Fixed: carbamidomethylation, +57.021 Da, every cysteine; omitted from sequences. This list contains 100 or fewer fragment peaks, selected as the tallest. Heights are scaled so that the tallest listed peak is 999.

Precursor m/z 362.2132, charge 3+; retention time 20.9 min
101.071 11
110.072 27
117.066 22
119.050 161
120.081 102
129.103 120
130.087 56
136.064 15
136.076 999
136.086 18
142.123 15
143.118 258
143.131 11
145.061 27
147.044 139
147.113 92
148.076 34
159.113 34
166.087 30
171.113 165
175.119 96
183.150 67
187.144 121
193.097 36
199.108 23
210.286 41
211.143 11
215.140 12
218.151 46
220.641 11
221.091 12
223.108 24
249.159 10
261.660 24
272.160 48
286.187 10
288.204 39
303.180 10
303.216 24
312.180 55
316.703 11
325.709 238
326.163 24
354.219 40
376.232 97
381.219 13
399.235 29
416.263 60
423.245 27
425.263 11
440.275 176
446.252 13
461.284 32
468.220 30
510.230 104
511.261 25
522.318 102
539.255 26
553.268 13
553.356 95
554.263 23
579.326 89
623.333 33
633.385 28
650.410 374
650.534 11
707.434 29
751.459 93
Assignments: y1 +K at 147.11, y2 +R at 303.22, y3 +H at 440.28, y3²⁺ at 220.64, y4 +I at 553.36, y5 +P at 650.41, y5²⁺ at 325.71, y6 +T at 751.46, y6²⁺ at 376.23, y8²⁺ +GI at 461.28, b2 +YG at 221.09, y1-H2O at 129.10, y1-NH3 at 130.09, y2-NH3 at 286.19, y3-NH3 at 423.25, y5-NH3 at 633.39, a2 at 193.10, int GI-CO at 143.12, int GI at 171.11, int PI-CO at 183.15, int IT-CO at 187.14, int TP at 199.11, int PI at 211.14, int IT at 215.14, int GIT at 272.16, imm(H) at 110.07, imm(Y) at 136.08
Potential peptides:
1) YGITPIHRK: 0.99
Modified residues: none; Elemental formula: C50H81N15O12; Monoisotopic mass: 1083.6189 Da; Precursor mass error: -1.1 ppm; Explained intensity: 66%; Bond coverage: 8 of 8; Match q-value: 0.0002; Protein: Ribonuclease HII (rnhB, Q18BC9); Residues: 240-248; Organism: Clostridioides difficile; Residues the ladder does not order: none

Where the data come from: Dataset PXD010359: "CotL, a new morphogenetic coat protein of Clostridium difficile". Material from Clostridioides difficile 630 was analysed. Experimental condition: strain: 630; material: spores; extract: total spore proteins, urea 8 M. Cleaved with trypsin. Fragmentation was carried out by HCD, with Q Exactive HF as the instrument.